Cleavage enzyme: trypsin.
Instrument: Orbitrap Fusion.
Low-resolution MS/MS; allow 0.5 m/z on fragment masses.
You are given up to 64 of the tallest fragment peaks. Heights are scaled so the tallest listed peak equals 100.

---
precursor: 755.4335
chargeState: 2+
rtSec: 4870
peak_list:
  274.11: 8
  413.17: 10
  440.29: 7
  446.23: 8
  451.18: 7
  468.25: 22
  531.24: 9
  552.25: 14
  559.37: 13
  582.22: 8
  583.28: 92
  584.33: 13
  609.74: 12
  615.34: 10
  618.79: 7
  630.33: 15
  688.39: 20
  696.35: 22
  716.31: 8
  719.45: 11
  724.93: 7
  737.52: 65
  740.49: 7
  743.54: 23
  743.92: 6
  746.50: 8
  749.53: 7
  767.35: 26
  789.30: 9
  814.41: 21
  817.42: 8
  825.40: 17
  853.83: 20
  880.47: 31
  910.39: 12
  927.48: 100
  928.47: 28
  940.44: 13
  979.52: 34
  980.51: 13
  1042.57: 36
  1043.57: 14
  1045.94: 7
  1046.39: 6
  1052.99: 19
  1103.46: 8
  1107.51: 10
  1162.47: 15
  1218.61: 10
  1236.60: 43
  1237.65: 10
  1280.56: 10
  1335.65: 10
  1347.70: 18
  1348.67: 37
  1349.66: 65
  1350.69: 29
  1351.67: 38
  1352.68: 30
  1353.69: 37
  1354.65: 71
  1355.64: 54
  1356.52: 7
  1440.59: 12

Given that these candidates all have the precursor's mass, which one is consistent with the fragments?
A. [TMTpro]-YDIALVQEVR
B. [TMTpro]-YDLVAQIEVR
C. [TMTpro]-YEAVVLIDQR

A: [TMTpro]-YDIALVQEVR. Compare the matched b and y ions: 16 for A, 10 for B and 7 for C.

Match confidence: 95%
Fragment matches: y2+ 274.11, a1+ 440.29, b1+ 468.25, y4+ 531.24, b2+ 583.28, b2+ isotope 584.33, y5+ 630.33, b3+ 696.35, y6+ 743.54, prec-H2O++ 746.50, b4-H2O+ 749.53, b4+ 767.35, y7+ 814.41, b5+ 880.47, y8+ 927.48, y8+ isotope 928.47, b6+ 979.52, b6+ isotope 980.51, y9+ 1042.57, y9+ isotope 1043.57, b7+ 1107.51, b8-H2O+ 1218.61, b8+ 1236.60, b8+ isotope 1237.65, b9+ 1335.65